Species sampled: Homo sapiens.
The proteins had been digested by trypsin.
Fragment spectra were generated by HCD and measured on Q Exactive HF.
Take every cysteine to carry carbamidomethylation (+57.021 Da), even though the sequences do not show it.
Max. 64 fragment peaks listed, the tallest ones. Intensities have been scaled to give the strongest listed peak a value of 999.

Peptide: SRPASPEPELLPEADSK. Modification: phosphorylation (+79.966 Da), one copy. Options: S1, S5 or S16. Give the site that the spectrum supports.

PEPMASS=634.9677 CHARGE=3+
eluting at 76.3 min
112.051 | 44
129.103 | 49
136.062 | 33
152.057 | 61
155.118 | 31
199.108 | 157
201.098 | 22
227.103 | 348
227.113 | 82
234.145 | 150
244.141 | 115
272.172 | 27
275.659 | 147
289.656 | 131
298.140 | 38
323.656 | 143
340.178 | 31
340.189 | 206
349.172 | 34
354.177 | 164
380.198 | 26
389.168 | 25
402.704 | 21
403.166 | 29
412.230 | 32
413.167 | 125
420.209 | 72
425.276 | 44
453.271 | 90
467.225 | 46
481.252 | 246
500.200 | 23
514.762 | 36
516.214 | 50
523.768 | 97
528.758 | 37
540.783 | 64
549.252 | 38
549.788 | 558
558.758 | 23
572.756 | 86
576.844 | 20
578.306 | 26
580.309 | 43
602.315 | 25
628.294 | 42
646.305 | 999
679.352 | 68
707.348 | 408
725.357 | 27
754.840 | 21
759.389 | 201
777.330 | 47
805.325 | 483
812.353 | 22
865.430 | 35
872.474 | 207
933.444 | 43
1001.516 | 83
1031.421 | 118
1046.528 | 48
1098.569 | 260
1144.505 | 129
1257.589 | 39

The observation of b2 at 244.141 and b4 at 412.230 is consistent with S5 and inconsistent with S1. With the modification on S5 there is a fit to y10^2+ at 549.788, y6 at 646.305 and b7 at 805.325; with it on S16 there is not. The modification is located at S5, i.e. SRPAS(+79.97)PEPELLPEADSK.

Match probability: 99%
Matched peaks:
129.103	y1-H2O
199.108	int(PE-CO)
227.103	int(PE)
227.113	b2-NH3
234.145	y2
244.141	b2
289.656	b6-H3PO4^2+
298.140	int(PEA)
323.656	y6^2+
340.189	int(PEL)
349.172	y3
354.177	b7-H3PO4^2+
380.198	y7^2+
402.704	b8-H3PO4^2+
403.166	b7^2+
412.230	b4
413.167	int(PEAD)
420.209	y4
453.271	int(PELL)
467.225	b9-H3PO4^2+
481.252	b5-H3PO4
500.200	int(PEADS)
516.214	b9^2+
523.768	b10-H3PO4^2+
540.783	y10-H2O^2+
549.252	y5
549.788	y10^2+
572.756	b10^2+
578.306	b6-H3PO4
580.309	b11-H3PO4^2+
628.294	y6-H2O
646.305	y6
707.348	b7-H3PO4
759.389	y7
777.330	a7
805.325	b7
872.474	y8
933.444	b9-H3PO4
1001.516	y9
1031.421	b9
1046.528	b10-H3PO4
1098.569	y10
1144.505	b10
1257.589	b11